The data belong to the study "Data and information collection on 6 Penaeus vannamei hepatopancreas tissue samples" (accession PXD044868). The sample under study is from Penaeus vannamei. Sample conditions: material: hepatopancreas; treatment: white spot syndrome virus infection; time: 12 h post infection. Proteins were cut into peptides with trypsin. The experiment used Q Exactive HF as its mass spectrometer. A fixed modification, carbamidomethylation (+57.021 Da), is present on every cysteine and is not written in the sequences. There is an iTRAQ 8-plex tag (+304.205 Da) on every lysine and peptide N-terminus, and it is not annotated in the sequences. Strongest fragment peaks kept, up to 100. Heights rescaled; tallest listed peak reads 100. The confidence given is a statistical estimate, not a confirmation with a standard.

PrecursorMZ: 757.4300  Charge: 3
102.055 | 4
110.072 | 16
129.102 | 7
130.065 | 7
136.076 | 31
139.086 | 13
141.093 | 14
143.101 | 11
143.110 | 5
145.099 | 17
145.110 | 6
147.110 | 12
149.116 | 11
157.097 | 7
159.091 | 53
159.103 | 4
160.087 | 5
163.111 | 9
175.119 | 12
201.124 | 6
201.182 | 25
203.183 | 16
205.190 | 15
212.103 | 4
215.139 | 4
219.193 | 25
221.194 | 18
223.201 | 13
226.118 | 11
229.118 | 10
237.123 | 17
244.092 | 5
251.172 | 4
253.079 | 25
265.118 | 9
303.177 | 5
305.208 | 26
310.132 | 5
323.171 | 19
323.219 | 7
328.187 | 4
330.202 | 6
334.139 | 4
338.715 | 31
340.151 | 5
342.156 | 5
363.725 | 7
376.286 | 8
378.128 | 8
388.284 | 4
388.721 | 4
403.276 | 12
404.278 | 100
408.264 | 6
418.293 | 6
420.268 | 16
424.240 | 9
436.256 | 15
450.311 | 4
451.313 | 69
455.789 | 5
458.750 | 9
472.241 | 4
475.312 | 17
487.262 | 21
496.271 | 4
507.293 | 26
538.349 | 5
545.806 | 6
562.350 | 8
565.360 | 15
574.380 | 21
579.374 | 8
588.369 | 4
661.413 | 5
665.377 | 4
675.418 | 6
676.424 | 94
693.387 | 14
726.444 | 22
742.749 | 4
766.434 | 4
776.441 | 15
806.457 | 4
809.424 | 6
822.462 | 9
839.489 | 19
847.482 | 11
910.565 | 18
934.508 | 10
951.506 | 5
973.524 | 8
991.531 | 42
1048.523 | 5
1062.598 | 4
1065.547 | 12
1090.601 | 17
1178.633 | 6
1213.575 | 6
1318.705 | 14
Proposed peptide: VAVSDASGVLDLYPQK (prob. 99%)
Molecular formula: C88[13C]14H168N24[15N]2O31; Monoisotopic mass: 2269.2779 Da; Error: -4.3 ppm; Backbone bonds with an ion: 14 of 15; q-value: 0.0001; From protein: Beta-glucuronidase (C7M84_021841, A0A423S8R7); Position in protein: 232-247; Neutral mass: 2269.268 Da; Cleavage: one end was not made by the enzyme; Residues whose order the peaks leave open: L10-D11
Fragment ions:
136.076,Imm-Y
305.208,whole tag
328.187,internal VLD
330.202,y3-NH3 2+
338.715,y3 2+
376.286,a1
404.278,b1
451.313,y1
475.312,b2
562.350,y2-NH3
574.380,b3
579.374,y2
661.413,b4
676.424,y3
776.441,b5
822.462,y4-NH3
839.489,y4
847.482,b6
934.508,b7
973.524,b8-H2O
991.531,b8
1062.598,a9
1090.601,b9
1318.705,b11